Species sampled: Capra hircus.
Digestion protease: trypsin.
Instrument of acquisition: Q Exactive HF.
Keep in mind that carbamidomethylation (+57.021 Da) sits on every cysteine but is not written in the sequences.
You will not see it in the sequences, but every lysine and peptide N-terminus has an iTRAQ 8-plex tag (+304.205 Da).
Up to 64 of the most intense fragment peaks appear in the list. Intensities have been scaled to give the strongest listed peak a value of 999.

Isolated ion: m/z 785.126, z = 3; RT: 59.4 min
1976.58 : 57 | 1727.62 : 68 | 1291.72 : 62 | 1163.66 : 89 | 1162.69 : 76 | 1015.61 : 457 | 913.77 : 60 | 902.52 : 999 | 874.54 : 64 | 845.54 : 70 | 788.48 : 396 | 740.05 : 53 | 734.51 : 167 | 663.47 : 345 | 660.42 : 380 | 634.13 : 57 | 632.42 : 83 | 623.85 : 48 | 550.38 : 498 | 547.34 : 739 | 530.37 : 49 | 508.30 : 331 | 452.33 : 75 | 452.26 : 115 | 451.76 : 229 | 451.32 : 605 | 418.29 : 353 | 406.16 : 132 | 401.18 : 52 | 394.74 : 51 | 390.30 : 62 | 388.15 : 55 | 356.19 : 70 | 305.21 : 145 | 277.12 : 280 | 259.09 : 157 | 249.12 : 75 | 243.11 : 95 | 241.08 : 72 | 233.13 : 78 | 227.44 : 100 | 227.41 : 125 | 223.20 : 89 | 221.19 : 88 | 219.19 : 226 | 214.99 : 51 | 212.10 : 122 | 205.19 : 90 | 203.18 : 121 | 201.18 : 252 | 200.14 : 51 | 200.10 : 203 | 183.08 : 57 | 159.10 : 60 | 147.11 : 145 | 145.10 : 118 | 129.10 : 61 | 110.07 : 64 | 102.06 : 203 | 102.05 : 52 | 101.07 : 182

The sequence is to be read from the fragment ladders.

Precursor record: m/z 785.126 | charge 3+ | neutral mass 2352.356 Da.

y series, C-terminal residue first, counted from water plus a proton (19.018):
y1 451.32: +432.30 = K(+304.21)
y2 550.38: +99.06 = V
y3 663.47: +113.09 = L/I
y4 734.51: +71.04 = A
From the last y ion to the whole peptide (MH+): 1618.85 = an unassigned stretch

b ions read from the N-terminal end; the starting point is a proton (1.007):
b1 418.29: +417.28 = L/I with the terminal +304.21
b2 547.34: +129.05 = E
b3 660.42: +113.08 = L/I
b4 788.48: +128.06 = Q
b5 902.52: +114.04 = N
b6 1015.61: +113.09 = L/I
b7 1162.69: +147.08 = F
b8 1291.72: +129.03 = E

Between the cleavages of b 1291.72 and y 734.51, by the precursor mass: 328.14 = an unassigned stretch

Sequence with mass gaps: LELQNLFE[328.14]ALVK. I and L are not distinguished.

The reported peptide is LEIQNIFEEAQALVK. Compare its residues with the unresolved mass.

328.14 Da is EAQ, whose residues add up to 328.138.
Its calculated mass is 2352.351 Da, and the precursor gives 2352.356.

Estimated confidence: 0.99
Identified fragments:
| m/z | ion |
|---|---|
| 451.32 | y1 |
| 550.38 | y2 |
| 663.47 | y3 |
| 734.51 | y4 |
| 418.29 | b1 |
| 547.34 | b2 |
| 660.42 | b3 |
| 788.48 | b4 |
| 902.52 | b5 |
| 1015.61 | b6 |
| 1162.69 | b7 |
| 1291.72 | b8 |
| 845.54 | y5-NH3 |
| 390.30 | a1 |
| 632.42 | a3 |
| 200.10 | internal-AQ |
| 243.11 | internal-QN |
| 249.12 | internal-FE-CO |
| 277.12 | internal-FE |
| 356.19 | internal-IQN |
| 406.16 | internal-FEE |
| 101.07 | Imm-Q |
| 102.06 | Imm-E |